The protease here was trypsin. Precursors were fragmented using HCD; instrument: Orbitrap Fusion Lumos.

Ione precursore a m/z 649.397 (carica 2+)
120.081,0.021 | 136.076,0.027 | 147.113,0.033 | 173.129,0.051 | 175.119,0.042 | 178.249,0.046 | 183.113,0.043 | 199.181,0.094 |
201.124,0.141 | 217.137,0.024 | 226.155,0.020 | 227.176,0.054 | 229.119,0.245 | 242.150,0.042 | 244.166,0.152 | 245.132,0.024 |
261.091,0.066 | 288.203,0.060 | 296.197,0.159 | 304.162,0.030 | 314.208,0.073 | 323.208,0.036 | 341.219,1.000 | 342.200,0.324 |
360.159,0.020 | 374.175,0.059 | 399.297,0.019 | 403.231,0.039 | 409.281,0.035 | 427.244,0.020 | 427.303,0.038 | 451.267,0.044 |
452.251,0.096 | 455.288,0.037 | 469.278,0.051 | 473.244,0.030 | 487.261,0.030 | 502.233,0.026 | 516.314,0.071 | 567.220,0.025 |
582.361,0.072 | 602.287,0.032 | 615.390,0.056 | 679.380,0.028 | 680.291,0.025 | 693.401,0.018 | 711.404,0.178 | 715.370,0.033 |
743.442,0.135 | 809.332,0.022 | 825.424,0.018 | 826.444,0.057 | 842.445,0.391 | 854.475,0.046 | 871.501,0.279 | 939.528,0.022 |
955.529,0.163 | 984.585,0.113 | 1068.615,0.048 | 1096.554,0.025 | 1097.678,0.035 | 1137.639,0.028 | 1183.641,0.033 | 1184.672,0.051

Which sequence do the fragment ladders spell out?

Precursor: m/z 649.397; charge: 2+; neutral mass: 1296.779 Da.

y ladder from the C-terminus, baseline water + proton = 19.018:
y1 175.119: +156.101 = R
y2 304.162: +129.043 = E
y3 403.231: +99.069 = V
y4 516.314: +113.083 = L/I
y6 743.442: +227.128 = a gap that may be A + R, or L/I + N, or Q + V (this step gives no order)
y7 871.501: +128.059 = Q
y8 984.585: +113.084 = L/I
y9 1097.678: +113.093 = L/I
Subtract the last y ion from the whole peptide (MH+): 200.11 = a gap that may be L/I + S, or T + V (this step gives no order)

b ladder, read from the N-terminal end, beginning with a proton (1.007):
b2 201.124: +200.117 = a gap that may be L/I + S, or T + V (this step gives no order)
b3 314.208: +113.084 = L/I

So far the sequence reads (200.117 Da)LLQ(227.128 Da)LVER, with masses in place of the unread parts. L is written for L/I.

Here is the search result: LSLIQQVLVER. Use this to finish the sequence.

The gap of 200.117 is LS, calculated 200.116.
The gap of 227.128 is QV, calculated 227.127.
The peptide's calculated mass is 1296.777 Da.

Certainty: 0.99
What each peak is:
* 175.119 = y1
* 304.162 = y2
* 403.231 = y3
* 516.314 = y4
* 743.442 = y6
* 871.501 = y7
* 984.585 = y8
* 1097.678 = y9
* 201.124 = b2
* 314.208 = b3
* 854.475 = y7-NH3
* 427.244 = y7-H2O²⁺
* 183.113 = b2-H2O
* 296.197 = b3-H2O
* 409.281 = b4-H2O
* 173.129 = a2
Apparently also in the isolation window: LDLLMEIQPPK (2+, m/z 648.87): y1 147.113, b2 229.119, y2 244.166, y3 341.219, b3 342.200, b4 455.288, y4 469.278, y5 582.361, y6 711.404, b6 715.370, y7 842.445, y8 955.529, y9 1068.615, y10 1183.641